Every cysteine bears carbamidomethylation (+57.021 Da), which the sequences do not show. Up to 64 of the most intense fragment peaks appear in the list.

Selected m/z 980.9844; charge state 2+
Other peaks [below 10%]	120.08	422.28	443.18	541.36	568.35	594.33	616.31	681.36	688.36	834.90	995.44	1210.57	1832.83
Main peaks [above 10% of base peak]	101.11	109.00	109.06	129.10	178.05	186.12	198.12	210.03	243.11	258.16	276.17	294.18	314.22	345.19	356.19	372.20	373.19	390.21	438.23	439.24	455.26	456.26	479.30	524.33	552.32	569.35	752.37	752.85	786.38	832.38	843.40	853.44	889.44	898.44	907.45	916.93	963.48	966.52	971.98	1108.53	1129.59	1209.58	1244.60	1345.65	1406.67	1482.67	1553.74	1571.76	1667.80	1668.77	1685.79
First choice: KFNPETDYLTGTDGKKF [99%]
Molecular formula: C89H133N21O29 | Mass error: -1.8 ppm | Matched intensity: 64% | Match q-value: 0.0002 | Measured neutral mass: 1959.954 Da | Order not shown by the fragments: P4-E5, G11-T12
Interpreted peaks: {"y2": 294.18, "y3": 422.28, "y4": 479.30, "y5": 594.33, "y8": 853.44, "y9": 966.52, "y10": 1129.59, "y11": 1244.60, "y12": 1345.65, "y14": 1571.76, "y14²⁺": 786.38, "y15": 1685.79, "y15²⁺": 843.40, "y16²⁺": 916.93, "b2": 276.17, "b3": 390.21, "b5": 616.31, "b7": 832.38, "b8": 995.44, "b9": 1108.53, "b10": 1209.58, "b13": 1482.67, "b15": 1667.80, "b16²⁺": 898.44, "y14-H2O": 1553.74, "y15-NH3": 1668.77, "y15-NH3²⁺": 834.90, "b2-H2O": 258.16, "b3-H2O": 372.20, "b3-NH3": 373.19, "b16-H2O²⁺": 889.44, "a1": 101.11, "precursor-H2O²⁺": 971.98, "int GK": 186.12, "int GKK": 314.22, "int PETD": 443.18, "immonium F": 120.08}

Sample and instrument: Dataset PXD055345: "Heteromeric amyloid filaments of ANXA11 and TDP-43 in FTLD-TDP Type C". The biological source of the sample is Homo sapiens. Sample conditions: material: prefrontal cortex, sarkosyl-insoluble filament extract; clinical group: FTLD-TDP type C; extract: sarkosyl-insoluble, chymotrypsin digest; fraction: 4. Digestion protease: chymotrypsin. Which instrument and fragmentation? Q Exactive Plus and HCD.